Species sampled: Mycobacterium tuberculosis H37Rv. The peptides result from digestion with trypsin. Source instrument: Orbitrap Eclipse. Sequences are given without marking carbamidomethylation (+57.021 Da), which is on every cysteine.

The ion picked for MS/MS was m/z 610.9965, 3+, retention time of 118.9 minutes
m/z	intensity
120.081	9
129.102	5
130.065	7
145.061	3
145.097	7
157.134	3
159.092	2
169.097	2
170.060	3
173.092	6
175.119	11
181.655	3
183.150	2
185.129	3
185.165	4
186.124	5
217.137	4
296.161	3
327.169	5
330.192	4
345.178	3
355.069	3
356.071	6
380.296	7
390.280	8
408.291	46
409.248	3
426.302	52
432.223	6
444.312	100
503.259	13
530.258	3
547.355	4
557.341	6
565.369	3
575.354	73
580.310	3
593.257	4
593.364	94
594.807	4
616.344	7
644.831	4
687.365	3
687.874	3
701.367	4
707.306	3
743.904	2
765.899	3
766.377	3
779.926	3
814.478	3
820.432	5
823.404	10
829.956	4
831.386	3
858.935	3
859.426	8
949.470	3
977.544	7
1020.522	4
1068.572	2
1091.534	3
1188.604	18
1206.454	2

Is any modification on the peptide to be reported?
No, there is none to report.

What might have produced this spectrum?
TATAIGKPAAEGFLAAADR 0.99

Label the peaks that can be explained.
120.081 (imm F) | 145.097 (a2) | 173.092 (b2) | 175.119 (y1) | 327.169 (b4-H2O) | 345.178 (b4) | 432.223 (y4) | 503.259 (y5) | 594.807 (y12^2) | 616.344 (y6) | 687.365 (y14^2) | 743.904 (y15^2) | 820.432 (y8) | 829.956 (y17^2) | 949.470 (y9) | 1020.522 (y10) | 1068.572 (b12) | 1188.604 (y12)

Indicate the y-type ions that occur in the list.
y1, y4, y5, y6, y8, y9, y10, y12, y14, y15 and y17.

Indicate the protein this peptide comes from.
Haloacid dehalogenase-like hydrolase domain-containing protein 2 (Rv1225c, O33221), residues 188 to 206.